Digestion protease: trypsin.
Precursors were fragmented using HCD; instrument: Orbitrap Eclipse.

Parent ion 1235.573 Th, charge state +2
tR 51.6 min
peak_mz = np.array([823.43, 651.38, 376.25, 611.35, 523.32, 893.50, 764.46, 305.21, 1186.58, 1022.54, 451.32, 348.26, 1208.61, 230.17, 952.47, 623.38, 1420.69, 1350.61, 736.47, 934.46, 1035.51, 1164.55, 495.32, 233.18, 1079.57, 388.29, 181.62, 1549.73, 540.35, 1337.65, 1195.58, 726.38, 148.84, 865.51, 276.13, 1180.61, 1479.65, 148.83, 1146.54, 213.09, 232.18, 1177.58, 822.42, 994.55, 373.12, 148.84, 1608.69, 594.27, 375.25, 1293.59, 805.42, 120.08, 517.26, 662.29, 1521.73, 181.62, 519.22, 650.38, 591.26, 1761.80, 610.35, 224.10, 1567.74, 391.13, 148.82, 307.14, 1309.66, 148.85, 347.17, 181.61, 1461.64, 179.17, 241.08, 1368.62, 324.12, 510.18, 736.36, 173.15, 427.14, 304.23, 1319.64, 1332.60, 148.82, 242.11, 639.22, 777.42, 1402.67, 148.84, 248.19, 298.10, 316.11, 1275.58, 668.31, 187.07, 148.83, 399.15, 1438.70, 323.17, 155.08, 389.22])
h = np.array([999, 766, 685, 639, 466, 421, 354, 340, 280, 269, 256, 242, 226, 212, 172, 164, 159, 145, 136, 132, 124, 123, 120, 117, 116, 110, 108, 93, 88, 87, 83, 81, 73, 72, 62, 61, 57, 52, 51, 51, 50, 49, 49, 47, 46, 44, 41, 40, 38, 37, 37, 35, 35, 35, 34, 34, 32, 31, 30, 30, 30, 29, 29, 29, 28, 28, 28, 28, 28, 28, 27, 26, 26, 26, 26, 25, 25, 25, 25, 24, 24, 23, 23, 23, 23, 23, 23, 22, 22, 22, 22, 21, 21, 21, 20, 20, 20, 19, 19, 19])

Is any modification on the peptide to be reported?
Yes, the following: a TMTpro tag on the N-terminus, phosphorylation on T10, carbamidomethylation on C14 and a TMTpro tag on K15.

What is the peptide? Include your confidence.
(tmtpro)-AFQLEEGEET(ph)EPDC(cam)K(tmtpro) [very strong, 99%]

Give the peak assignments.
ion	m/z
y4	823.43
b3	651.38
b1	376.25
y2	611.35
b2	523.32
b5	893.50
b4	764.46
intact tag	305.21
prec-98^2	1186.58
b6	1022.54
y1	451.32
a1	348.26
b8	1208.61
y5	952.47
a3	623.38
b10-98	1420.69
y9-98	1350.61
a4	736.47
y5-18	934.46
y6-98	1035.51
y7-98	1164.55
a2	495.32
b7	1079.57
b11-98	1549.73
b9	1337.65
y3	726.38
a5	865.51
internal FQ	276.13
a8	1180.61
y10-98	1479.65
internal PD	213.09
a6	994.55
internal PDC(cam)	373.12
y11-98	1608.69
y8-98	1293.59
y4-18	805.42
immonium F	120.08
b13-98	1761.80
a9	1309.66
b9-18	1319.64
internal EEG-18	298.10
internal EEG	316.11
internal EG	187.07
internal FQL	389.22